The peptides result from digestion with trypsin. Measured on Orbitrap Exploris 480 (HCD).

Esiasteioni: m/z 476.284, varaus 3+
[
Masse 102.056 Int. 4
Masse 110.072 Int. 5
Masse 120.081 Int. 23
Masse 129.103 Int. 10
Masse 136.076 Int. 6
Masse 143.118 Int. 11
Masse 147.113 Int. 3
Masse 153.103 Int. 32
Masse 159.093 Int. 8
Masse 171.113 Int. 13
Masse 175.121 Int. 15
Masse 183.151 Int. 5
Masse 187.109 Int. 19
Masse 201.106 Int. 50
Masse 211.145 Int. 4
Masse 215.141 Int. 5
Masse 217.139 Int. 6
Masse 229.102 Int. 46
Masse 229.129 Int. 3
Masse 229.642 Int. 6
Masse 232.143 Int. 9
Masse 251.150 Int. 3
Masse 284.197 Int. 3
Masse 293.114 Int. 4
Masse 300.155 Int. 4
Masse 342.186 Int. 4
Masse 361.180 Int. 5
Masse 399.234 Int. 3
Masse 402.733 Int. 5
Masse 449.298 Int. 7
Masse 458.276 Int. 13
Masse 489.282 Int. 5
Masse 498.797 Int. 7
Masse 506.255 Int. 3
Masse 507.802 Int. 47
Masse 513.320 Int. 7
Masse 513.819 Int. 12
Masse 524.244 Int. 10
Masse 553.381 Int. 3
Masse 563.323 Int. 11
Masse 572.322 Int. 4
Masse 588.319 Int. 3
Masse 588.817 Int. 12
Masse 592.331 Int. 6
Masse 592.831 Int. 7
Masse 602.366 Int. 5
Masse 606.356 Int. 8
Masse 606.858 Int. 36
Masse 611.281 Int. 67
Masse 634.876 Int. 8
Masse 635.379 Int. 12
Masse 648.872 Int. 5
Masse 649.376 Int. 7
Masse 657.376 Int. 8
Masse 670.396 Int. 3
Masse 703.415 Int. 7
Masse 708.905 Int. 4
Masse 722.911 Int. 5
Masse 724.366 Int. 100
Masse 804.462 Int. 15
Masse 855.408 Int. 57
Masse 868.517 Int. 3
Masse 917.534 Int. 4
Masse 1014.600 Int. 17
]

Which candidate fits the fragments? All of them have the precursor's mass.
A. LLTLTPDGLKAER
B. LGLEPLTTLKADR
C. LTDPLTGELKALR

B fits best. Matches (b and y ions) = 2 for A, 14 for B and 4 for C.

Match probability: 99%
Identified fragments: 175.121 y(1), 361.180 y(3), 489.282 y(4), 602.366 y(5), 703.415 y(6), 804.462 y(7), 402.733 y(7)++, 917.534 y(8), 1014.600 y(9), 507.802 y(9)++, 572.322 y(10)++, 657.376 y(12)++, 171.113 b(2), 284.197 b(3), 498.797 y(9)-H2O++, 563.323 y(10)-H2O++, 648.872 y(12)-NH3++, 153.103 b(2)-H2O, 143.118 a(2), 300.155 internal GLE, 102.056 imm(E), 649.376 y(12)-NH3++ M+1